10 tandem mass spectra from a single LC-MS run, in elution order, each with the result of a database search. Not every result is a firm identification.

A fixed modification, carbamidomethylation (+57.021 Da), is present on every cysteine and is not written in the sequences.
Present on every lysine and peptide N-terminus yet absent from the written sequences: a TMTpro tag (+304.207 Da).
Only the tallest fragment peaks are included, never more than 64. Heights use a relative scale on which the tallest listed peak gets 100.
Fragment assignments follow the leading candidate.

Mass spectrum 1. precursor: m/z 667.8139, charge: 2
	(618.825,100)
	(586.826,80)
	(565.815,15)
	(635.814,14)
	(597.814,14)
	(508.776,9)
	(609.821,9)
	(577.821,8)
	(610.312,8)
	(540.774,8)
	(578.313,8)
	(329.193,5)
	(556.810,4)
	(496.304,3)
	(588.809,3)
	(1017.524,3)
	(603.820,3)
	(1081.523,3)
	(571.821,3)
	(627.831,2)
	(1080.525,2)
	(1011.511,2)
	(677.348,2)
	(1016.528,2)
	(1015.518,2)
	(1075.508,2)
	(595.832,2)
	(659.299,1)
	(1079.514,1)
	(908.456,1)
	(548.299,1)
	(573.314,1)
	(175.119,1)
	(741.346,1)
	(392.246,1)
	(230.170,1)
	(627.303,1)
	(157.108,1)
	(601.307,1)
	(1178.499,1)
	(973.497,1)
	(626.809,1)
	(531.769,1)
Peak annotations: y1-H2O = 157.11; y1 = 175.12; y3 = 329.19; b1 = 392.25; b8-H3PO4^2+ = 531.77; b3-H3PO4 = 548.30; precursor-H3PO4^2+ = 618.83; precursor-CH4SO^2+ = 635.81; precursor-NH3^2+ = 659.30; b6-H3PO4 = 908.46
Candidate: SS[+79.9663]SM[+15.9949]GRPGR - 55%; else SSS[+79.9663]M[+15.9949]GRPGR - 40%

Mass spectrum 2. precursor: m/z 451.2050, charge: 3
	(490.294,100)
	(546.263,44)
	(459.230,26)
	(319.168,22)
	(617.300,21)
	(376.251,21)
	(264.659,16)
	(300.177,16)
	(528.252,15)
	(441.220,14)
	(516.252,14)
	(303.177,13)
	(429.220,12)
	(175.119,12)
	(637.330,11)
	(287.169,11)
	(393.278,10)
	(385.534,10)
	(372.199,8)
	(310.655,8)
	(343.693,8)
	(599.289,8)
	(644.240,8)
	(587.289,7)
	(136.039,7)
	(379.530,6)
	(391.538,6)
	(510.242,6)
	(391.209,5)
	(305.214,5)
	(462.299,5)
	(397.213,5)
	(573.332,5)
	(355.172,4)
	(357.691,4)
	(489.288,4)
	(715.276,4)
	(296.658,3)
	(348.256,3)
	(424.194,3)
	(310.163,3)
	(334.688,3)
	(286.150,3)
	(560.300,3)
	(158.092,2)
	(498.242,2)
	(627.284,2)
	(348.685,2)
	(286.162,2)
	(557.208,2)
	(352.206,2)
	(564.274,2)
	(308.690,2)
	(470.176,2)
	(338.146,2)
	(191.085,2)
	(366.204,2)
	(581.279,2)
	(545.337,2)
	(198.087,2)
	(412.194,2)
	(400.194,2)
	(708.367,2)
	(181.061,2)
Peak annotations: y1-NH3 = 158.09; y1 = 175.12; y2-NH3 = 286.15; y2 = 303.18; cleaved tag = 305.21; a1 = 348.26; y3-H3PO4 = 372.20; b1 = 376.25; y4-H3PO4 = 459.23; a2 = 462.30; y3 = 470.18; b2 = 490.29; y5-H3PO4 = 546.26; y4 = 557.21; b3-CH4SO = 573.33; y6-H3PO4 = 617.30; b3 = 637.33; y5 = 644.24; b4 = 708.37; y6 = 715.28
Candidate: ANM[+15.9949]ASSS[+79.9663]QR - 98%

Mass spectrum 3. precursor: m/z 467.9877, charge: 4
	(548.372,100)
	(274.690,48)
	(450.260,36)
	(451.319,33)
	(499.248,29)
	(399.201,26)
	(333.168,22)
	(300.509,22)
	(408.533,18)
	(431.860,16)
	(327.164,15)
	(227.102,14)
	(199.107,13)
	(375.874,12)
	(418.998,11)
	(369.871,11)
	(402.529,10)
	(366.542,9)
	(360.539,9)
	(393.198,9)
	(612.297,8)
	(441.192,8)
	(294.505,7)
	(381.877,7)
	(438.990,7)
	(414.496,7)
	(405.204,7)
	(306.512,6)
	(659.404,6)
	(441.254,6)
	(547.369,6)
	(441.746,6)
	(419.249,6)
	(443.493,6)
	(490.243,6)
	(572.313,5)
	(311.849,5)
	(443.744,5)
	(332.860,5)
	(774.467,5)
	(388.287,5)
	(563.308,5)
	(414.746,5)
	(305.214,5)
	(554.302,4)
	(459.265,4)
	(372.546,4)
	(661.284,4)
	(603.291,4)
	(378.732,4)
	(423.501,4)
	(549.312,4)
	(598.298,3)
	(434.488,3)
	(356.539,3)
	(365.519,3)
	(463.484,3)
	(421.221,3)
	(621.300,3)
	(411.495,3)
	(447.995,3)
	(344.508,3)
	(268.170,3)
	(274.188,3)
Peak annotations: y2^2+ = 274.69; cleaved tag = 305.21; y4-H2O^2+ = 378.73; b4^2+ = 421.22; b8^3+ = 441.19; precursor-H3PO4^4+ = 443.49; precursor-H3PO4^4+ iso1 = 443.74; y1 = 451.32; precursor-H2O^4+ = 463.48; b6-H3PO4^2+ = 499.25; y2 = 548.37; b8-H3PO4^2+ = 612.30; y3-H2O = 659.40; b8^2+ = 661.28; y4 = 774.47
Candidate: RGS[+79.9663]RSS[+79.9663]PEPK - 60%; else RGSRS[+79.9663]S[+79.9663]PEPK - 20%; else RGS[+79.9663]RS[+79.9663]SPEPK - 10%

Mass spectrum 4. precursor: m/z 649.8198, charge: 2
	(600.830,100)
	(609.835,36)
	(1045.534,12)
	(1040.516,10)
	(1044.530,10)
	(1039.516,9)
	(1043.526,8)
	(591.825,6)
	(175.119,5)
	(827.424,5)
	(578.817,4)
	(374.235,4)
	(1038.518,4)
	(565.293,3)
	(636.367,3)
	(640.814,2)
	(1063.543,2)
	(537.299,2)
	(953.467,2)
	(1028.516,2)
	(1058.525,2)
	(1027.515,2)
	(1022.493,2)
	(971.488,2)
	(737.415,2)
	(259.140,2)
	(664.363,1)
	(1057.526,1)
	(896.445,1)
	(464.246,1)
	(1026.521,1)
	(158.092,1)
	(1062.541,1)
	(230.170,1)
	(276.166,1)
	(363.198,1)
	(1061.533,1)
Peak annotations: y1-NH3 = 158.09; y1 = 175.12; y2-NH3 = 259.14; y2 = 276.17; y3 = 363.20; y4 = 464.25; b2-H3PO4 = 537.30; y5 = 565.29; precursor-H3PO4^2+ = 600.83; b3-H3PO4 = 636.37; precursor-H2O^2+ = 640.81; y6 = 664.36; b4-H3PO4 = 737.42; y7 = 827.42
Candidate: S[+79.9663]YVTTSTR - 99%

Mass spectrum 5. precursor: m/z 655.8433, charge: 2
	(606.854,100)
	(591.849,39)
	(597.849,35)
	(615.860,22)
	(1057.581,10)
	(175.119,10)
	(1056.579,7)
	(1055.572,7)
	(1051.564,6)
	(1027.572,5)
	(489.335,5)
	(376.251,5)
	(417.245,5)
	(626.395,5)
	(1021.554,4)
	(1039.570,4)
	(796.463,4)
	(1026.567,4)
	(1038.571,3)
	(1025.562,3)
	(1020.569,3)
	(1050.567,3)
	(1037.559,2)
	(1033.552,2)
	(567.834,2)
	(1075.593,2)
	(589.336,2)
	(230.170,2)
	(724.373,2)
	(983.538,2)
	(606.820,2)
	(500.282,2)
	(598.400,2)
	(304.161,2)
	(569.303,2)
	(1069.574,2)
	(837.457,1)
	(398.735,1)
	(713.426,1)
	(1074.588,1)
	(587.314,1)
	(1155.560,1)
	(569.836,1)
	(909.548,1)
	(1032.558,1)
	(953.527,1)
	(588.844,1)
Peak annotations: y1 = 175.12; y2 = 304.16; b1 = 376.25; b5-H3PO4^2+ = 398.74; y3 = 417.25; b2 = 489.34; y4-H3PO4 = 500.28; y5-H3PO4 = 587.31; a3 = 598.40; precursor-H3PO4^2+ = 606.85; b3 = 626.40; b4 = 713.43; y6-H3PO4 = 724.37; b5-H3PO4 = 796.46; y7-H3PO4 = 837.46; b6-H3PO4 = 909.55
Candidate: ALHST[+79.9663]LER - 98%

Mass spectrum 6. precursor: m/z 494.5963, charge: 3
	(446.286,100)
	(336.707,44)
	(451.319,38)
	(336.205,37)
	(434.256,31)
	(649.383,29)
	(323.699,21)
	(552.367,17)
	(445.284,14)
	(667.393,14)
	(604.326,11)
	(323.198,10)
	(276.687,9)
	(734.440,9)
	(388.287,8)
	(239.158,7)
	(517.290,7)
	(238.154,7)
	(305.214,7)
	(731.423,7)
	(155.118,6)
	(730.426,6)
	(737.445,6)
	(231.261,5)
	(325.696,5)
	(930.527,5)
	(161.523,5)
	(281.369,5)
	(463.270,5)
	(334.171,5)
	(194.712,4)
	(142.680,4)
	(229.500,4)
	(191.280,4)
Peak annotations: y2^2+ = 276.69; cleaved tag = 305.21; b1 = 434.26; y1 = 451.32; b2-H3PO4 = 517.29; y2 = 552.37; b3-H3PO4 = 604.33; y3-H2O = 649.38; y3 = 667.39
Candidate: ET[+79.9663]SLDTK - 55%; else ETS[+79.9663]LDTK - 45%

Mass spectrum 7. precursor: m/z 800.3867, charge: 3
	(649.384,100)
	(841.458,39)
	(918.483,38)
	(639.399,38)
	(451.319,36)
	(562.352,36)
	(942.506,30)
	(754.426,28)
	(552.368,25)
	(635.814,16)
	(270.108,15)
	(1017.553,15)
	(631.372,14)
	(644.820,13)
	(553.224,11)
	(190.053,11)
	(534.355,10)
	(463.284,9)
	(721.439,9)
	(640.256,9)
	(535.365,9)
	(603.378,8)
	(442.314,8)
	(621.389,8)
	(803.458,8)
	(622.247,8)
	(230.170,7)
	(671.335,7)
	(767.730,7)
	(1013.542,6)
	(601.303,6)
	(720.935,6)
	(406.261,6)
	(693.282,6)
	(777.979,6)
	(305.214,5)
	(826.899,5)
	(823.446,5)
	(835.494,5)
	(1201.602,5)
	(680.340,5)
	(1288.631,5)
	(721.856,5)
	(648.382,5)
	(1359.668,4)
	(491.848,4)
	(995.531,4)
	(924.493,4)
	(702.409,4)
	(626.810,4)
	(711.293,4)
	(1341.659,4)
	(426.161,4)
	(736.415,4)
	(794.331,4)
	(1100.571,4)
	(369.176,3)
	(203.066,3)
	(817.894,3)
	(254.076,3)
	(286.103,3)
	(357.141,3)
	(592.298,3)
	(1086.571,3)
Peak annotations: int(DS) = 203.07; int(PGD) = 270.11; cleaved tag = 305.21; int(SPGD) = 357.14; int(PGDV) = 369.18; b1 = 406.26; y1 = 451.32; b2 = 463.28; a3 = 534.36; y2 = 552.37; b3 = 562.35; y3-H2O = 621.39; b4-H2O = 631.37; y3 = 639.40; b4 = 649.38; y4-H2O = 736.42; y4 = 754.43; precursor-H3PO4^3+ = 767.73; b6 = 803.46; y5-H2O = 823.45; y14-H3PO4^2+ = 826.90; y5 = 841.46; b7 = 918.48; y6-H2O = 924.49; y6 = 942.51; y7-H2O = 995.53; y7 = 1013.54; b8 = 1017.55; b9-H3PO4 = 1086.57; y8 = 1100.57; b10-H3PO4 = 1201.60; b11-H3PO4 = 1288.63; b12-H3PO4 = 1359.67
Candidate: TGVSPGDVS[+79.9663]DSATSDSTK - 98%

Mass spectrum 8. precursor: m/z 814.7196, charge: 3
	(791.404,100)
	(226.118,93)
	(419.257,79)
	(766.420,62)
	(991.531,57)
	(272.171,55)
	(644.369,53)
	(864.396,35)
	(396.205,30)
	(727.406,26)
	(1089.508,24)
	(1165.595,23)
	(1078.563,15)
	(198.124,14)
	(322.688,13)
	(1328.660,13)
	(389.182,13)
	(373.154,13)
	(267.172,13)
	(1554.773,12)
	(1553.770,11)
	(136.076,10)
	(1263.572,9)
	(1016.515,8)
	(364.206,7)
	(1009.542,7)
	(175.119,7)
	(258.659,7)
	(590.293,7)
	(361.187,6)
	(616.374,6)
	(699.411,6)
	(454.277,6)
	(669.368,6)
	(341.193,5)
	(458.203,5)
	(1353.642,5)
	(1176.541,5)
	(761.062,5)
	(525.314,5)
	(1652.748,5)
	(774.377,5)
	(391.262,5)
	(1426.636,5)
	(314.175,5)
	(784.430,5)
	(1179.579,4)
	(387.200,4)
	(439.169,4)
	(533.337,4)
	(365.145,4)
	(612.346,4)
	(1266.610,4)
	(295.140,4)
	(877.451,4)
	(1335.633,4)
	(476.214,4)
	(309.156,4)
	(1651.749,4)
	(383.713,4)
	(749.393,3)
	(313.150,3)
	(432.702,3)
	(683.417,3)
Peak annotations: immonium Y = 136.08; y1 = 175.12; int(PQ-CO) = 198.12; int(PQ) = 226.12; y2 = 272.17; int(SPQ-H2O) = 295.14; int(SPQ) = 313.15; y3-H3PO4 = 341.19; int(PQM[+15.9949]) = 373.15; y8-H3PO4^2+ = 383.71; int(PQY) = 389.18; a1 = 391.26; b1 = 419.26; y8^2+ = 432.70; y3 = 439.17; y4-H3PO4 = 454.28; int(PQYS) = 476.21; y5-H3PO4 = 525.31; y6-H3PO4 = 612.35; a3 = 616.37; b3 = 644.37; y7-H3PO4 = 669.37; b4-CH4SO = 727.41; y8-H3PO4 = 766.42; b4-NH3 = 774.38; b4 = 791.40; y8 = 864.40; y10-H3PO4 = 991.53; b6 = 1016.52; y11-H3PO4 = 1078.56; y10 = 1089.51; y12-H3PO4 = 1165.60; y11 = 1176.54; b7 = 1179.58; y12 = 1263.57; b8 = 1266.61; y13-H3PO4 = 1328.66; b9-H2O = 1335.63; b9 = 1353.64; y13 = 1426.64; y15-H3PO4 = 1553.77; y15-H3PO4 iso1 = 1554.77; y15 = 1651.75; y15 iso1 = 1652.75
Candidate: NPQM[+15.9949]PQYSSPQPGSALS[+79.9663]PR - 99%

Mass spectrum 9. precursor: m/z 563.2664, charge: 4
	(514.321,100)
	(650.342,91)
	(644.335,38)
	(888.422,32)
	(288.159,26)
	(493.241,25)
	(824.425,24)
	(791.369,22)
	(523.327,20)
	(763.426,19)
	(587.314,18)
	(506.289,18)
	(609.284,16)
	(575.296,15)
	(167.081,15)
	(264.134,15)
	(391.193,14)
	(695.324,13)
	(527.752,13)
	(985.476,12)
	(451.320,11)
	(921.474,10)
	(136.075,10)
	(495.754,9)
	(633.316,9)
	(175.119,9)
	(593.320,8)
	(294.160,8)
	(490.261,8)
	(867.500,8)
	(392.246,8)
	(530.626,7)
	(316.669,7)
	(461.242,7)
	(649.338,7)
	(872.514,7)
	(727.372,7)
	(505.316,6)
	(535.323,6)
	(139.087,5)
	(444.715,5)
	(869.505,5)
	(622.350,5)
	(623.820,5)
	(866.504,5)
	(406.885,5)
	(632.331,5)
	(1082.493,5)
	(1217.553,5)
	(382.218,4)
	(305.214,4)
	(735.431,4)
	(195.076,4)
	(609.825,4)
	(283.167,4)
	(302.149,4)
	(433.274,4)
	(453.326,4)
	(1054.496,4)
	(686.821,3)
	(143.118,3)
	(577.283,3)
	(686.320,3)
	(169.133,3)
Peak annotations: immonium Y = 136.08; y1 = 175.12; y5^2+ = 294.16; cleaved tag = 305.21; y3 = 391.19; b1 = 392.25; y8^2+ = 444.72; y9-CH4SO^2+ = 461.24; y4 = 490.26; y9^2+ = 493.24; b2 = 506.29; y10-H3PO4^2+ = 527.75; y5 = 587.31; b3 = 593.32; y11-H3PO4^2+ = 609.28; a4 = 622.35; b4-H2O = 632.33; b4-NH3 = 633.32; y6 = 644.34; b4 = 650.34; y13-H3PO4^2+ = 695.32; y7-CH4SO = 727.37; a5 = 735.43; b5 = 763.43; y7 = 791.37; y8-CH4SO = 824.43; y8 = 888.42; y9-CH4SO = 921.47; y9 = 985.48; y10-H3PO4 = 1054.50; y11-H3PO4 = 1217.55
Candidate: SNSGLATYS[+79.9663]PPM[+15.9949]GPVSER - 99%

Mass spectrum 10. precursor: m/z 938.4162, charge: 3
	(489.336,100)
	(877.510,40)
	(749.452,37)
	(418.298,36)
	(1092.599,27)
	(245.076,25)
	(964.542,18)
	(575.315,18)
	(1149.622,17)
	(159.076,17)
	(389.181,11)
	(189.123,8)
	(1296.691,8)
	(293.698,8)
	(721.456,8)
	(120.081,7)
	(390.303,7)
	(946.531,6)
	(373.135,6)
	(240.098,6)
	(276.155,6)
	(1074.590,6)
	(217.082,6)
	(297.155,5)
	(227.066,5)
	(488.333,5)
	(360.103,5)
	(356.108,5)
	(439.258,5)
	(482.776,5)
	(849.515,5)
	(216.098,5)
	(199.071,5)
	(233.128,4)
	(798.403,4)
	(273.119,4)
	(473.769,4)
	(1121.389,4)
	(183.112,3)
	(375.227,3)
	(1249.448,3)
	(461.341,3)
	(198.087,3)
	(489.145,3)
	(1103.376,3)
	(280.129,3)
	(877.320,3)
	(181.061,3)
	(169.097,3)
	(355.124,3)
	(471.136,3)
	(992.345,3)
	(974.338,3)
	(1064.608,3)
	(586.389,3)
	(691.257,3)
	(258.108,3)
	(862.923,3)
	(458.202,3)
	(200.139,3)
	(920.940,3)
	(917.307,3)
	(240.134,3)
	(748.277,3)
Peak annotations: immonium F = 120.08; int(SA) = 159.08; int(AP) = 169.10; y2 = 189.12; int(QS-H2O) = 198.09; int(QS) = 216.10; int(ED-CO) = 217.08; int(ED-H2O) = 227.07; int(EQ-H2O) = 240.10; int(ED) = 245.08; int(EQ) = 258.11; int(SQG) = 273.12; y3 = 276.16; int(DEQ-H2O) = 355.12; int(DED) = 360.10; int(DEQ) = 373.14; y4 = 375.23; int(PYQ) = 389.18; a1 = 390.30; b1 = 418.30; a2 = 461.34; int(EDED) = 489.15; b2 = 489.34; b3 = 586.39; a4 = 721.46; b4 = 749.45; a5 = 849.52; b5 = 877.51; b6-H2O = 946.53; b6 = 964.54; a7 = 1064.61; b7-H2O = 1074.59; b7 = 1092.60; b8 = 1149.62; b9 = 1296.69
Candidate: LAPYQSQGFS[+79.9663]TEEDEDEQVSAV - 55%; else LAPYQSQGFST[+79.9663]EEDEDEQVSAV - 45%

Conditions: The sample was obtained from Homo sapiens. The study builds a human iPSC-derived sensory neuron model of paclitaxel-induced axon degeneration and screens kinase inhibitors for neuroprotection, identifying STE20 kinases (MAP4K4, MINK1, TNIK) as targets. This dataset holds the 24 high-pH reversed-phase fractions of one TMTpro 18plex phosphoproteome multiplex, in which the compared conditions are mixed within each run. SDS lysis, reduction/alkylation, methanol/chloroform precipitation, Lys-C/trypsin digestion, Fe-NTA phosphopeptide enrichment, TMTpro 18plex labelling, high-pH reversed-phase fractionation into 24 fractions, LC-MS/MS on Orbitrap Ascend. The proteins underwent trypsin digestion. Fragment spectra were generated by HCD and measured on Orbitrap Ascend.